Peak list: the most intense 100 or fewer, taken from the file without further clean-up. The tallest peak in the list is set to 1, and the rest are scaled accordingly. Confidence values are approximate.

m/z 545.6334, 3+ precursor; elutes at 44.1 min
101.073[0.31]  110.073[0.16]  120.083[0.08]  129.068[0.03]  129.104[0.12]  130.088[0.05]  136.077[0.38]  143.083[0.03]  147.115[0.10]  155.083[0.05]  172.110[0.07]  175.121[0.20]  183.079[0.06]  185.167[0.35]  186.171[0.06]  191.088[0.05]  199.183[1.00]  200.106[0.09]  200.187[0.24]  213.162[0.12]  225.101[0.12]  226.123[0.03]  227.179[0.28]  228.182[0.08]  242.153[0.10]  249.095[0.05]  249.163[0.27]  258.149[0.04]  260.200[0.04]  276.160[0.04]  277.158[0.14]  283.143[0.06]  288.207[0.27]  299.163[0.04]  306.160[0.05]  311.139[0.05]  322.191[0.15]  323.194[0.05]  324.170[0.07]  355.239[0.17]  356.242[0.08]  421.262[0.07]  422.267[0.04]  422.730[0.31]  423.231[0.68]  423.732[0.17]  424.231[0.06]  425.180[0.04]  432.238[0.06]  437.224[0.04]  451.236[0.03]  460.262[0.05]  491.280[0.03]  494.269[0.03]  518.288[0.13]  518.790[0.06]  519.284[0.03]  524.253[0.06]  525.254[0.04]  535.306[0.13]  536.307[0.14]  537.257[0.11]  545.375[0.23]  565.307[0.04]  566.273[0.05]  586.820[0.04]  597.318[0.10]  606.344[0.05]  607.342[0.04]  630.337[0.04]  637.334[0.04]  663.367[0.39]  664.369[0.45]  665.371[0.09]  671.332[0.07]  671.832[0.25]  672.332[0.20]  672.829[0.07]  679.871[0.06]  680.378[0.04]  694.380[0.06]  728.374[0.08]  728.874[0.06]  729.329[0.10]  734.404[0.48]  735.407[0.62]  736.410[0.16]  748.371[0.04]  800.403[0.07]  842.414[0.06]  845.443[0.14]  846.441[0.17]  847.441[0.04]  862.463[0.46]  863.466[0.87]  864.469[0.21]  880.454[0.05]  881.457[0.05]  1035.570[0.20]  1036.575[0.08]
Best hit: YLVSHPDILHGDLR (confidence 99%)
Elemental formula: C74H115N21O21
Precursor mass error: +12.7 ppm
Matched intensity: 16%
Backbone bonds with an ion: 9 of 13
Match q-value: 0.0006
Neutral mass: 1633.878 Da
Peak annotations:
imm H: 110.073
imm Y: 136.077
y1: 175.121
a2: 249.163
b2: 277.158
y2: 288.207
y5^2: 299.163
y4: 460.262
y13^3: 491.280
y9^2: 518.288
y9^2 M+1: 518.790
y10^2: 586.820
y5: 597.318
y11^2: 630.337
y12^2: 679.871
y12^2 M+1: 680.378
y9: 1035.570
y9 M+1: 1036.575
Probable co-eluting peptide: LIQAGANVFR [z=2] - b2 227.179, y2 322.191, b3 355.239, y3 421.262, y4 535.306, y5 606.344, y6 663.367, y7 734.404, y8 862.463

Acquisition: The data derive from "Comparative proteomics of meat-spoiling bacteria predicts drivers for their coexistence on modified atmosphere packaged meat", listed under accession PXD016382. Sample conditions: material: bacterial cells; medium: meat simulation medium; time: exponential growth phase. The sample was digested using trypsin. Fragmentation: HCD; instrument: Q Exactive HF-X.